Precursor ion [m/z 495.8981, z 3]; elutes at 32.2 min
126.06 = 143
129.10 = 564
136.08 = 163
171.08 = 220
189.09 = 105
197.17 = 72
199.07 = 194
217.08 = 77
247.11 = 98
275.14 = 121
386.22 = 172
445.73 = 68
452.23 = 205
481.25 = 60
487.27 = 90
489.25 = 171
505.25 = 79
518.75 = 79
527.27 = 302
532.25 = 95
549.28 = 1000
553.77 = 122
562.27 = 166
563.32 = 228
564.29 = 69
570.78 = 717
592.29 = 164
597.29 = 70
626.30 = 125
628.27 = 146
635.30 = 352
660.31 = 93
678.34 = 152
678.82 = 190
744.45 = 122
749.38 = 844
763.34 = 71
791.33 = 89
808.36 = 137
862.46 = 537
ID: ESESGRYQPGGRY
Confidence: 99%
Elemental formula: C62H92N20O23 | Monoisotopic mass: 1484.6644 Da | Mass error: +5.4 ppm | Matched intensity: 51% | Bonds covered: 6 of 12 | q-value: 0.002 | Protein's organism: Homo sapiens | Order not shown by the fragments: G5-Q8, G10-Y13
What each peak is: 136.08 imm. Y, 189.09 a2, 199.07 b2-H2O, 217.08 b2, 275.14 y5²⁺, 452.23 y4, 505.25 GRYQ internal, 518.75 y9-NH3²⁺, 527.27 y9²⁺, 532.25 y5-NH3, 549.28 y5, 562.27 y10-NH3²⁺, 570.78 y10²⁺, 626.30 y11-H2O²⁺, 628.27 b6-H2O, 635.30 y11²⁺, 660.31 y6-NH3, 678.82 y12²⁺, 791.33 b7-H2O
Likely co-fragmented peptide: KLADSSRTL [z=2] - 563.32 y5, 678.34 y6, 749.38 y7, 862.46 y8

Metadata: The sample derives from Homo sapiens. Conditions of this sample: extract: MHC class I immunoprecipitated peptides. No protease was used to prepare these peptides. The data come from orbitrap.